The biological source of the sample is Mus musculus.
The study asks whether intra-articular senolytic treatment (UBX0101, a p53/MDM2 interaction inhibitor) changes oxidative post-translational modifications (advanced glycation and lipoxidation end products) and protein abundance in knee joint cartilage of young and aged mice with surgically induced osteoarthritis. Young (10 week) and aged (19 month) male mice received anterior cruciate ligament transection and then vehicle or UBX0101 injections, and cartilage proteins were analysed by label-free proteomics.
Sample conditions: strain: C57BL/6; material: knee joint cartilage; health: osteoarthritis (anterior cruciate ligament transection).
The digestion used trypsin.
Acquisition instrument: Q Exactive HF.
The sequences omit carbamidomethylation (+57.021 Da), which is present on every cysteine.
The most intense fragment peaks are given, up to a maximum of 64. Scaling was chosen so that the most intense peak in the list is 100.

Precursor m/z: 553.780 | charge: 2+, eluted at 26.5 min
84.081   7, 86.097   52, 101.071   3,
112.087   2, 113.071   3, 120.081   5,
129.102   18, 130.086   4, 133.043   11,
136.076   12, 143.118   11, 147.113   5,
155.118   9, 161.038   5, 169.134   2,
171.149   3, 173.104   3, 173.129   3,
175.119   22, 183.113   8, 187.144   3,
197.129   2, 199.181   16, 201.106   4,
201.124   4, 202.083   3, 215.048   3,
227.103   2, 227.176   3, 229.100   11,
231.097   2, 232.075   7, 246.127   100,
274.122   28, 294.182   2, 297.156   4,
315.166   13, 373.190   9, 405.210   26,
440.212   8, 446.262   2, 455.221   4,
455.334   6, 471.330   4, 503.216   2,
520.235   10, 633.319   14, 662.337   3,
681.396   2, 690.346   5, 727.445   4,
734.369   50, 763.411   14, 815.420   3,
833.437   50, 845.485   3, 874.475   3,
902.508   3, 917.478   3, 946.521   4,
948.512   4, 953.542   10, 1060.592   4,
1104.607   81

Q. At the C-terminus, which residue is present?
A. Arginine (R)

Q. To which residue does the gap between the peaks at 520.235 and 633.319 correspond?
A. The residue mass of leucine or isoleucine (L/I) is 113.084, which matches the gap of 113.084.

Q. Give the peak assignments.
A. 175.119 [y1], 405.210 [y3], 520.235 [y4], 633.319 [y5], 734.369 [y6], 833.437 [y7], 946.521 [y8], 274.122 [b2], 373.190 [b3], 815.420 [y7-H2O], 133.043 [a1], 246.127 [a2], 173.129 [int. VT-CO], 183.113 [int. VT-H2O], 201.124 [int. VT], 231.097 [int. TQ(+0.98)], 86.097 [imm. L/I], 112.087 [imm. R-NH3]

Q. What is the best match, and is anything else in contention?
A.
  CLVTLDTQ(+0.98)R: 98%

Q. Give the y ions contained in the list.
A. y1, y3, y4, y5, y6, y7 and y8.

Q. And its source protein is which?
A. Lactadherin (Mfge8, P21956), residues 79 to 87; it is shared, with other genes numbering 1.

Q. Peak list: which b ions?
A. b2 and b3.